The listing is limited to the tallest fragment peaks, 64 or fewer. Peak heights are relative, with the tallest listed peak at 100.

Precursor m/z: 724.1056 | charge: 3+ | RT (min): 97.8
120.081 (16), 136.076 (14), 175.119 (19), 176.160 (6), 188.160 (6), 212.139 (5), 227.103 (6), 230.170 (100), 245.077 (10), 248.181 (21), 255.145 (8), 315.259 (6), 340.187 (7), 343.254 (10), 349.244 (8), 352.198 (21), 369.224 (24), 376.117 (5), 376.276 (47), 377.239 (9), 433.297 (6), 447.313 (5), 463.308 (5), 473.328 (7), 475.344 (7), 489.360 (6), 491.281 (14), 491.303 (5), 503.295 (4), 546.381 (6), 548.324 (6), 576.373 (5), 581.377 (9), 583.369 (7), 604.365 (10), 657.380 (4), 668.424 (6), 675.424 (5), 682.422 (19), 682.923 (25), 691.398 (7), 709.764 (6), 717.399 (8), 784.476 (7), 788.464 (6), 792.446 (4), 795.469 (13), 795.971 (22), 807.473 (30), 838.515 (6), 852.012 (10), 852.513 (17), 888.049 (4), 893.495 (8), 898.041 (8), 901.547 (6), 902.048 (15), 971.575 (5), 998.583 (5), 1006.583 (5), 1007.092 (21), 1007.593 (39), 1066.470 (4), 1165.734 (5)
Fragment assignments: 175.119 y1 +R, 369.224 y3 +PP, 581.377 y5 +LV, 807.473 y7 +PE, 377.239 b1 +(tmt)-F, 491.281 b2 +N, 604.365 b3 +L, 691.398 b4 +S, 792.446 b5 +T, 893.495 b6 +T, 1006.583 b7 +I, 682.422 b8++ +K(tmt), 795.469 b10++ +PE, 852.012 b11++ +L, 901.547 b12++ +V, 255.145 y2-NH3, 352.198 y3-NH3, 349.244 a1, 576.373 a3, 340.187 PEL internal, 120.081 immonium F, 230.170 tag ion, 682.923 b8++ isotope, 795.971 b10++ isotope, 852.513 b11++ isotope
Possible identities: {"(tmt)-FNLSTTIK(tmt)PELVPPR": "99%"}
Chemical formula: C95[13C]8H170N22[15N]2O26
Monoisotopic mass: 2169.2927 Da
Error: +1.0 ppm
Explained intensity: 54%
Residues whose order the peaks leave open: P9-E10

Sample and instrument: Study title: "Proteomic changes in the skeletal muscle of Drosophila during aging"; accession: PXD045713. Biological source: Drosophila melanogaster. Sample details: run type: fraction series; strain: w1118; material: thorax (skeletal muscle), male; mixed conditions: age 1 week and 8 weeks; fraction: 13. The enzyme used for digestion was trypsin. Recorded with HCD fragmentation (instrument: Orbitrap Fusion).